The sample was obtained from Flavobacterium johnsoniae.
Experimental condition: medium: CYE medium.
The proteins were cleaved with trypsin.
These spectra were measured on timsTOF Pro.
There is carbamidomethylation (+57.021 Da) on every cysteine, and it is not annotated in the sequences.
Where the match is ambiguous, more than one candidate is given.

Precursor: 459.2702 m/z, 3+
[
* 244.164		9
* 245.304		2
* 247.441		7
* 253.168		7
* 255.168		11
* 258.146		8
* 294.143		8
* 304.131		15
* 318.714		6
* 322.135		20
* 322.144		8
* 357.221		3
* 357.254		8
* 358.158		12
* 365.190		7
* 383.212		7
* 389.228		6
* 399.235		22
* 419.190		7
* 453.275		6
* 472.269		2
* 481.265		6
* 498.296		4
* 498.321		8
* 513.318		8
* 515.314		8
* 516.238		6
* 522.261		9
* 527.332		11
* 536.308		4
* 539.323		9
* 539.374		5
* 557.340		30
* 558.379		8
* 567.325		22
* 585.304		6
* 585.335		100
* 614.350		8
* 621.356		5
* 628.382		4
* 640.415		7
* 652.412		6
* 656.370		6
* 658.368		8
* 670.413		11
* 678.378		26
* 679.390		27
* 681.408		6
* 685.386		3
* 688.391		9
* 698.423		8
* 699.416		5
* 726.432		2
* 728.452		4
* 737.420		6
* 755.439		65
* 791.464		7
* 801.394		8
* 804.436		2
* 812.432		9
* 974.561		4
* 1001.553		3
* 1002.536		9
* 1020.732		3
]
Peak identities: 244.164 y2 +PK | 357.254 y3 +I | 621.356 y5 +YT | 678.378 y6 +G | 791.464 y7 +L | 399.235 b3 +LRE | 498.296 b4 +V | 585.335 b5 +S | 698.423 b6 +L | 755.439 b7 +G | 253.168 b2-NH3 | 567.325 b5-H2O | 737.420 b7-H2O | 1001.553 b9-H2O | 1002.536 b9-NH3 | 557.340 a5 | 258.146 internal SLG
Call: LREVSLGYTIPK
Probability correct: 0.99
Chemical formula: C63H106N16O18
Monoisotopic mass: 1374.7871 Da
Mass error: +1.2 ppm
Intensity explained: 49%
Protein's organism: Flavobacterium johnsoniae
Observed mass: 1374.789 Da